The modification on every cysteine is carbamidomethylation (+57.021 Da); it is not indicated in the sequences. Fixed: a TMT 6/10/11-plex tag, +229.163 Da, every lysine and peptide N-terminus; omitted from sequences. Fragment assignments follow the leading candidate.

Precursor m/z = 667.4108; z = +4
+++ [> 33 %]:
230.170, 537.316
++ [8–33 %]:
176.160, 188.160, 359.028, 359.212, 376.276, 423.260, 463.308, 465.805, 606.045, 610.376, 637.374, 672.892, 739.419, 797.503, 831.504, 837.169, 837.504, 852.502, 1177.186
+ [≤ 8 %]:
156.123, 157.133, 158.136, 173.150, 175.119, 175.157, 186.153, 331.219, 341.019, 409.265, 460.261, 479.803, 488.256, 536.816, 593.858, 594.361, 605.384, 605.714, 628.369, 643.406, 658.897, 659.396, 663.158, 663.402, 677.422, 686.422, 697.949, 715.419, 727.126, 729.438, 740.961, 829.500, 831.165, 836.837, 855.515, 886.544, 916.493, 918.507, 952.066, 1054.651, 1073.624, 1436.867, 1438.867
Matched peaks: 230.170 -> tag ion, 331.219 -> a1, 359.212 -> b1, 376.276 -> y1, 423.260 -> b3++, 460.261 -> a2, 463.308 -> y2, 479.803 -> b4++, 488.256 -> b2, 537.316 -> b5++, 593.858 -> b6++, 594.361 -> b6++ isotope, 605.384 -> y6++, 605.714 -> b10+++, 606.045 -> b10+++ isotope, 610.376 -> y3, 628.369 -> b7-H2O++, 637.374 -> b7++, 643.406 -> b11+++, 663.158 -> parent-NH3++++, 672.892 -> b8++, 686.422 -> b12+++, 715.419 -> int. EKID, 727.126 -> y13+++, 729.438 -> b9++, 739.419 -> y4, 740.961 -> y9++, 797.503 -> y10++, 852.502 -> y5, 1073.624 -> b5
Best candidate: EEKIDLSAIKIEFSK
Confidence in the match: high, 99%
Alternative assignments: -
Molecular formula: C111[13C]16H212N22[15N]4O34
Theoretical neutral mass: 2665.6077 Da
Error: +2.4 ppm
Bond coverage: 14 of 14
Source protein: Myosin light chain 1/3, skeletal muscle isoform (Myl1, P05977)
Precursor neutral mass: 2665.614 Da

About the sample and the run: Sample source (organism): Mus musculus. The sample: strain: C57BL/6 background; material: tibialis anterior muscle; health: mixed: healthy and Duchenne muscular dystrophy models; time: 80 weeks of age; multiplexed genotypes: wild type, mdx, mdx52 (3 mice each); fraction: IEF fraction 69. The proteins underwent trypsin digestion. Acquisition: HCD on Q Exactive.